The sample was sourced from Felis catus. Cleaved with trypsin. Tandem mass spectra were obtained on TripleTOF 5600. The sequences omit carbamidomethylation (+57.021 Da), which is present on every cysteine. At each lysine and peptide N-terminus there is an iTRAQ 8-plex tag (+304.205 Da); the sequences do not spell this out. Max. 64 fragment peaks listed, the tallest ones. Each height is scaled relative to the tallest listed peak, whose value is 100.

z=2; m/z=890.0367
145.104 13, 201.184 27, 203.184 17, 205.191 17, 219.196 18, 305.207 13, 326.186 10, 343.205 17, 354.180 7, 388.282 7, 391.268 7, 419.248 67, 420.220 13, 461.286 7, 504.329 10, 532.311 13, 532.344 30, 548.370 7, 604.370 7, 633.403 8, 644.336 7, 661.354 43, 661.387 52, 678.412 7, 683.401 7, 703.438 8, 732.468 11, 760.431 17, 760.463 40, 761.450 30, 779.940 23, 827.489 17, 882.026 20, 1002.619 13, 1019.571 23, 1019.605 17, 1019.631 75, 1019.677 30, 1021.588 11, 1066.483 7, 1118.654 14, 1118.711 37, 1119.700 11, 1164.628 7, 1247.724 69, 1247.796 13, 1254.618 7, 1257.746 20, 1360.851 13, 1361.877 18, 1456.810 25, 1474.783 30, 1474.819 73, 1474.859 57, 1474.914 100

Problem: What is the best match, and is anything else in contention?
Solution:
1) NIEVPFKPAR, 0.98

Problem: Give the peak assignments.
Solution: y3 at 343.205 | y6 at 1019.631 | y7 at 1118.711 | y8 at 1247.724 | y9 at 1360.851 | b1 at 419.248 | b2 at 532.344 | b3 at 661.387 | b4 at 760.463 | y3-NH3 at 326.186 | y6-NH3 at 1002.619 | a1 at 391.268 | a3 at 633.403